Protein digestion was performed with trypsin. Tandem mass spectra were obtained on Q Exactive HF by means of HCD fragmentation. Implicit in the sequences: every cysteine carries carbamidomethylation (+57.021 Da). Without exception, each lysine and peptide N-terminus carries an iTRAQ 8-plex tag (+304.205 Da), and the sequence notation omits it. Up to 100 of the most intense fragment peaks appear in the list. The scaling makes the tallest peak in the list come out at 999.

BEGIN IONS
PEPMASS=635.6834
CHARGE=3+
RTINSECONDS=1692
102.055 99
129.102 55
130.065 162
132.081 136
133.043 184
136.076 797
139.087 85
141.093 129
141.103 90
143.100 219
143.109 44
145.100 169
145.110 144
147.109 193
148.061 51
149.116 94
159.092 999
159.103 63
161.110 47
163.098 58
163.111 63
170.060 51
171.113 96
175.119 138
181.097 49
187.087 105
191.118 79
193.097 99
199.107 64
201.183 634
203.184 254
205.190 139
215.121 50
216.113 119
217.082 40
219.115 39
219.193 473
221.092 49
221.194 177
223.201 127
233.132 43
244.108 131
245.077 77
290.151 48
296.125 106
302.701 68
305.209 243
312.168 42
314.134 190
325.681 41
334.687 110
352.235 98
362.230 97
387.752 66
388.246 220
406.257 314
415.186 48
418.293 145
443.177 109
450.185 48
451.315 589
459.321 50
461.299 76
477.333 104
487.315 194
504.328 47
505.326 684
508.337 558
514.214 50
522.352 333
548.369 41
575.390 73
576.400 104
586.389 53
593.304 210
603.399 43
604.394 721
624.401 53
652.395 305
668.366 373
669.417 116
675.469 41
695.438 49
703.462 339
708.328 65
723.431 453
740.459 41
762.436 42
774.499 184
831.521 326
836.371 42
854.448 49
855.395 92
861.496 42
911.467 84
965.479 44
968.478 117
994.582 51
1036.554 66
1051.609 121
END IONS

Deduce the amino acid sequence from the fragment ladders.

Precursor record: m/z 635.6834 | charge 3+ | neutral mass 1904.028 Da.

Here is the y series, read from the C-terminus and starting from water plus a proton (19.018):
y1 451.315: +432.297 = K(+304.21)
y2 508.337: +57.022 = G
y3 668.366: +160.029 = C(+57.02)
y4 854.448: +186.082 = W
y5 911.467: +57.019 = G
Step from the final y ion to the whole peptide (MH+): 993.57 = unidentified residues

b series, N-terminal end first, starting from the mass of a proton (1.007):
b1 406.257: +405.250 = T with the terminal +304.21
b2 505.326: +99.069 = V
b3 604.394: +99.068 = V
b4 703.462: +99.068 = V
b5 774.499: +71.037 = A
b6 831.521: +57.022 = G
b7 994.582: +163.061 = Y
b8 1051.609: +57.027 = G

The peptide TVVVAGYGWCGK is the match, with a theoretical mass of 1904.044 Da.

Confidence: 90%
Ions assigned:
* 133.043 = imm. C(cam)
* 136.076 = imm. Y
* 159.092 = imm. W
* 171.113 = internal VA
* 193.097 = internal GY-CO
* 216.113 = internal GW-CO
* 221.092 = internal GY
* 244.108 = internal GW
* 305.209 = whole tag
* 334.687 = y3²⁺
* 406.257 = b1
* 451.315 = y1
* 477.333 = a2
* 487.315 = b2-H2O
* 505.326 = b2
* 508.337 = y2
* 576.400 = a3
* 586.389 = b3-H2O
* 604.394 = b3
* 668.366 = y3
* 675.469 = a4
* 703.462 = b4
* 774.499 = b5
* 831.521 = b6
* 854.448 = y4
* 911.467 = y5
* 994.582 = b7
* 1051.609 = b8